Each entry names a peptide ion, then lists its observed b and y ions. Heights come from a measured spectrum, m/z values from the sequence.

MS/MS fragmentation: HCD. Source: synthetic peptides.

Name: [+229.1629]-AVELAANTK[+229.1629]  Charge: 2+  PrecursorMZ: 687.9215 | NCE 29
301.207 80 b_1
376.276 20 y_1
400.276 60 b_2
529.318 100 b_3
591.366 20 y_3
642.402 80 b_4
662.403 80 y_4
713.440 60 b_5
733.441 80 y_5
784.477 20 b_6
846.525 80 y_6
975.567 60 y_7
1074.636 100 y_8

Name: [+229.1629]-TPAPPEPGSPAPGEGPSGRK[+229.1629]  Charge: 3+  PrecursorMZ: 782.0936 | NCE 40
331.218 82 b_1
376.276 24 y_1
387.245 3 y_5++
415.756 25 y_6++
428.271 3 b_2
499.308 100 b_3
508.788 1 y_8++
557.314 31 y_9++
589.398 2 y_3
592.833 6 y_10++
596.361 4 b_4
641.359 14 y_11++
684.875 3 y_12++
713.386 3 y_13++
761.912 25 y_14++
773.483 5 y_5
822.456 30 b_6
826.434 2 y_15++
830.505 26 y_6
923.486 9 y_17++
976.530 2 b_8
1016.569 5 y_8
1063.562 5 b_9
1113.621 32 y_9
1184.658 5 y_10
1281.711 15 y_11
1368.743 9 y_12
1425.765 3 y_13
1522.818 11 y_14
1748.913 2 y_16

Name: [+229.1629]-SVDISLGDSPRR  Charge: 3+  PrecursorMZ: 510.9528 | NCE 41
175.119 32 y_1
214.640 5 y_3++
258.156 52 y_4++
315.670 2 y_5++
317.202 11 b_1
344.180 2 y_6++
400.722 3 y_7++
416.271 13 b_2
428.273 3 y_3
444.238 5 y_8++
500.780 13 y_9++
515.305 12 y_4
531.298 100 b_3
558.294 2 y_10++
607.828 1 y_11++
630.332 1 y_5
644.382 23 b_4
678.870 2 b_11++
687.353 10 y_6
731.414 22 b_5
800.437 3 y_7
887.469 4 y_8
901.519 1 b_7
1016.546 4 b_8

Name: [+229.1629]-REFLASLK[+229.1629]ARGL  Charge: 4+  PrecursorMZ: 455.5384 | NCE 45
132.102 30 y_1
189.123 18 y_2
193.639 76 b_1++
258.161 76 b_2++
331.695 48 b_3++
345.224 11 y_3
387.263 26 y_5++
388.237 40 b_4++
416.262 46 y_4
423.755 53 b_5++
443.805 14 y_6++
467.271 79 b_6++
468.631 50 b_8+++
487.321 49 y_7++
492.310 16 b_9+++
515.314 13 b_2
522.840 100 y_8++
523.813 26 b_7++
544.343 4 b_10+++
579.382 16 y_9++
652.916 4 y_10++
662.382 12 b_3
702.442 8 b_8++
775.466 17 b_4
846.503 9 b_5
933.536 11 b_6
1046.620 7 b_7

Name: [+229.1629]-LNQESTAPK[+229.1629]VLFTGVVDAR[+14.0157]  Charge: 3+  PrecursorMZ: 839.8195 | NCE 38
189.135 19 y_1
260.172 100 y_2
343.254 10 b_1
375.199 2 y_3
457.297 5 b_2
585.356 4 b_3
630.357 3 y_6
714.398 18 b_4
731.405 4 y_7
763.951 10 b_10++
772.972 13 y_12++
801.430 3 b_5
808.490 3 y_13++
820.493 9 b_11++
859.014 1 y_14++
878.473 4 y_8
894.027 4 b_12++
902.478 7 b_6
944.551 3 b_13++
967.051 2 y_16++
973.062 5 b_14++
973.515 9 b_7
991.557 4 y_9
1022.596 4 b_15++
1031.081 1 y_17++
1072.130 1 b_16++
1088.102 3 y_18++
1090.625 2 y_10
1129.643 16 b_17++
1165.162 2 b_18++
1544.936 2 y_12

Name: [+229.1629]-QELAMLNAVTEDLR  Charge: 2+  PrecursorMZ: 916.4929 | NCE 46
175.119 57 y_1
288.203 100 y_2
358.229 37 b_1
402.217 1 y_7++
403.230 7 y_3
487.271 53 b_2
532.273 2 y_4
600.355 33 b_3
633.320 3 y_5
671.393 53 b_4
802.433 28 b_5
803.426 8 y_7
915.517 6 b_6
917.469 1 y_8
1029.560 6 b_7
1030.553 3 y_9
1100.597 2 b_8
1161.593 2 y_10
1232.630 2 y_11
1345.714 1 y_12

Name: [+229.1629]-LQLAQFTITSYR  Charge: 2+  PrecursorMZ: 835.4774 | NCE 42
175.119 63 y_1
338.182 14 y_2
343.254 81 b_1
425.214 16 y_3
471.313 100 b_2
526.262 15 y_4
584.397 51 b_3
639.346 10 y_5
655.434 49 b_4
740.394 10 y_6
783.493 49 b_5
887.462 11 y_7
930.561 17 b_6
1015.521 9 y_8
1031.609 14 b_7
1086.558 16 y_9
1144.693 2 b_8
1199.642 11 y_10
1327.700 13 y_11

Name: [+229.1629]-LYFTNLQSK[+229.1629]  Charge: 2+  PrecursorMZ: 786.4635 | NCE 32
343.254 100 b_1
376.276 34 y_1
463.308 54 y_2
506.318 66 b_2
591.366 46 y_3
653.386 41 b_3
704.450 26 y_4
754.434 30 b_4
818.493 32 y_5
868.477 35 b_5
919.541 48 y_6
981.561 26 b_6
1066.609 46 y_7
1109.619 23 b_7
1196.651 10 b_8
1229.673 57 y_8

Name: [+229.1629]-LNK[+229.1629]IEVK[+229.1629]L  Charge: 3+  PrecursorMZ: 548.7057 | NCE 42
132.102 5 y_1
343.254 53 b_1
407.781 50 b_3++
457.297 23 b_2
464.323 25 b_4++
489.360 57 y_2
528.845 100 b_5++
578.379 28 b_6++
588.428 47 y_3
594.410 16 y_6++
651.431 58 y_7++
717.471 55 y_4
814.555 7 b_3
830.555 27 y_5
927.639 5 b_4
1056.682 16 b_5
1155.750 7 b_6

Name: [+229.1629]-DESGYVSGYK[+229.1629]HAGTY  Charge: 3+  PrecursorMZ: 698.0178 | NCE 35
182.081 10 y_1
283.129 8 y_2
345.197 25 b_1
453.256 3 y_6++
474.240 12 b_2
548.246 16 y_5
563.298 6 y_8++
606.814 7 y_9++
618.293 83 b_4
656.348 2 y_10++
772.904 97 b_10++
781.357 100 b_5
841.433 11 b_11++
880.425 25 b_6
905.504 10 y_6
967.457 10 b_7
1024.479 11 b_8
1125.589 6 y_8
1187.542 5 b_9
1212.621 11 y_9
1311.689 2 y_10

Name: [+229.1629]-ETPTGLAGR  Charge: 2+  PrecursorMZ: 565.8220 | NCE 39
175.119 100 y_1
232.140 21 y_2
303.178 17 y_3
359.213 78 b_1
460.260 72 b_2
473.283 13 y_5
574.331 8 y_6
658.361 23 b_4
671.383 59 y_7
715.382 97 b_5
772.431 39 y_8
828.466 30 b_6
899.504 7 b_7